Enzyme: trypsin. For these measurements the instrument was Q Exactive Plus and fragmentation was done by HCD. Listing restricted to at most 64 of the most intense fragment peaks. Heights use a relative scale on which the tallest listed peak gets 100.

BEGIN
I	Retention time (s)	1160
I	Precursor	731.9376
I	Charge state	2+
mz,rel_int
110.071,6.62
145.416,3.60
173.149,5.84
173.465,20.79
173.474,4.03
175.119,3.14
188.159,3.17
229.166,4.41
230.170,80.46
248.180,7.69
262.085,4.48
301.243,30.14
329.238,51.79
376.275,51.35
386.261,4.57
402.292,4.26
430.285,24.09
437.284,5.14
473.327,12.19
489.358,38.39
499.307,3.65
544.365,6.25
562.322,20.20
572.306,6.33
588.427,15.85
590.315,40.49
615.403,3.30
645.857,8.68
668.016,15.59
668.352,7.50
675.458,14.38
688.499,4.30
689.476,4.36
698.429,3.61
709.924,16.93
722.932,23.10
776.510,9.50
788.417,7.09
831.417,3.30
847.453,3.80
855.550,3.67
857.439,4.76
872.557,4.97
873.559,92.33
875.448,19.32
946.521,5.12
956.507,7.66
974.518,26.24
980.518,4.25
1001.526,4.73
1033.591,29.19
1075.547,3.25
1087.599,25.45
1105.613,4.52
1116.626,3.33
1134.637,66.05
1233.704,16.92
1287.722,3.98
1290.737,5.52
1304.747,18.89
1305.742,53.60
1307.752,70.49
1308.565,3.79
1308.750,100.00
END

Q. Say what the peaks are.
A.
y6 873.56
tag ion 230.17
y8 1134.64
b1 329.24
y1 376.28
b3 590.32
y2 489.36
a1 301.24
y7 1033.59
b7 974.52
b8 1087.60
b2 430.29
prec-H2O^2+ 722.93
a3 562.32
b6 875.45
y3 588.43
y4 675.46
y5 776.51
b7-H2O 956.51
b5 788.42
b3-H2O 572.31
y6^2+ 437.28
a7 946.52
b6-H2O 857.44
internal TC[+57.0215] 262.09
a2 402.29
a6 847.45
y6-H2O 855.55
y8-H2O 1116.63

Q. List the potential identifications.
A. [+229.1629]-VTC[+57.0215]PTSVLK[+229.1629] [99%]

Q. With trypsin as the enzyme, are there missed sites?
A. It has none.

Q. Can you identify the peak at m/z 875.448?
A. The peak at m/z 875.448 is b6: the first 6 residues (VTCPTS), charge 1+.

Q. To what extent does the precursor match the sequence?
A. m/z calculated: 731.9388. Resulting error: -1.7 ppm.